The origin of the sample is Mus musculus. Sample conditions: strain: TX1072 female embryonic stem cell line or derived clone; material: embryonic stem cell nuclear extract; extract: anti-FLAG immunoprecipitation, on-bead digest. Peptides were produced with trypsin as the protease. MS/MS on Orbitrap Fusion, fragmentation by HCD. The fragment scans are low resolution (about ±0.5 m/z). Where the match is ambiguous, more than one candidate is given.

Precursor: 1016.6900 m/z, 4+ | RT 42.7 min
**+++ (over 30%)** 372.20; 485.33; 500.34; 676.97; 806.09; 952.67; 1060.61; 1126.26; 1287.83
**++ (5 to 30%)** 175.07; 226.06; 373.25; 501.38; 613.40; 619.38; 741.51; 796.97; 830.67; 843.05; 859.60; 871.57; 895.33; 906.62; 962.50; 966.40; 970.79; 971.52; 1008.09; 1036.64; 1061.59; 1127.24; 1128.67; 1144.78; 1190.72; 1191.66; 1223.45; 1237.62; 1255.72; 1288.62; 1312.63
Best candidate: MAPPPKEVEEDSEDEEMSEDEDDSSGEEEVVIPQKK selected as M+1
Chance of being right: 90%
Mods: none
Theoretical neutral mass: 4061.7253 Da
Explained intensity: 41%
Backbone bonds with an ion: 10 of 35
Protein match: Nucleolin (Ncl, P09405)
Organism: Mus musculus
Measured neutral mass: 4062.731 Da (M+1 peak)
Order not fixed by the main ion series: M1-A2, P3-D11, S12-E13, D14-E16, S18-E19, D20-E21, D22-S25, G26-V31, P33-K36
Fragment ions: [(500.34, "y4"), (613.40, "y5"), (1255.72, "y11"), (830.67, "y15^2"), (952.67, "y17^2"), (1060.61, "y19^2"), (1126.26, "y20^2"), (1312.63, "y23^2"), (1287.83, "y34^3"), (1223.45, "b11"), (1237.62, "y11-H2O"), (962.50, "b9-NH3"), (175.07, "a2"), (1190.72, "y21^2 or y31^3"), (501.38, "y4 13C")]